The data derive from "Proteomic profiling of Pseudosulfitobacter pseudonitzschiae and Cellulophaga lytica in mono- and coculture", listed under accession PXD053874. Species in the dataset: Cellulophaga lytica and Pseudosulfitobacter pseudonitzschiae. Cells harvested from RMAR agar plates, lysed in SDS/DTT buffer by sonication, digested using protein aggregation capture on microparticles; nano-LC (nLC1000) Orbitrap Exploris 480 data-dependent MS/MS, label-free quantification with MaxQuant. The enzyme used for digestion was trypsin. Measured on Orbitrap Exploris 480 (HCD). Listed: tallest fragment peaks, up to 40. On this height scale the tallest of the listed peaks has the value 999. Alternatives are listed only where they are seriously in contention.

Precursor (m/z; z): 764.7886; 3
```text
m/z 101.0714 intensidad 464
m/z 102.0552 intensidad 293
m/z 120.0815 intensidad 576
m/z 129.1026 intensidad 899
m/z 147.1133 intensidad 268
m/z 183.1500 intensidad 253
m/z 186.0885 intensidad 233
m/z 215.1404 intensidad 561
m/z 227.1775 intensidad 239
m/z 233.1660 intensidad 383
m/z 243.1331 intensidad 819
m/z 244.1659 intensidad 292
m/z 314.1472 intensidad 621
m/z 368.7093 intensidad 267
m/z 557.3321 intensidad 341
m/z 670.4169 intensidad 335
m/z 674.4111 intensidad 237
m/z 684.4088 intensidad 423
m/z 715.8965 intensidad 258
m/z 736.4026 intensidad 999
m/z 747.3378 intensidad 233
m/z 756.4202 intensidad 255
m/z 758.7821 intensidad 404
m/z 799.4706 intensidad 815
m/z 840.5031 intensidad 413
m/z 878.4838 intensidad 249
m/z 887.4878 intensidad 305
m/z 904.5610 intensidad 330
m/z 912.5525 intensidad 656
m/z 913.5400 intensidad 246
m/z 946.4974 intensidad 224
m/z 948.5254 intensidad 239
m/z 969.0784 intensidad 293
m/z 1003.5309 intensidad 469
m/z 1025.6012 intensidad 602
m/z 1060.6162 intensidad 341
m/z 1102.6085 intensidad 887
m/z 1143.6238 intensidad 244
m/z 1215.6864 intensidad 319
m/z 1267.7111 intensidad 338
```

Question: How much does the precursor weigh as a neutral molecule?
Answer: First m/z − 1.00728, then × 3: 2291.344 Da.

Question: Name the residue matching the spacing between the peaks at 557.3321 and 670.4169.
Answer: They sit 113.0848 apart, and that matches leucine or isoleucine (L/I) (residue mass 113.0841).

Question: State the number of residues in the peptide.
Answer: 20 amino acid residues.

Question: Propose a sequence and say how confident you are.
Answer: ELLEKVLLEAELLELKANPK
Assignment confidence: 0.99
Not ruled out: nothing close

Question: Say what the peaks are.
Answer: 102.0552 a1, 129.1026 y1-H2O, 147.1133 y1, 186.0885 internal AN, 215.1404 a2, 227.1775 internal LL, 243.1331 b2, 244.1659 y2, 557.3321 y5, 670.4169 y6, 758.7821 prec-H2O+++, 799.4706 y7, 840.5031 y15++, 904.5610 y16++, 912.5525 y8, 969.0784 y17++, 1025.6012 y18++, 1267.7111 b11

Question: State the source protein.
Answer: Translation initiation factor IF-2 (infB, F0RCH9, Cellulophaga lytica), residues 600 to 619.

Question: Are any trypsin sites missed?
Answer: 2, after K5 and K16.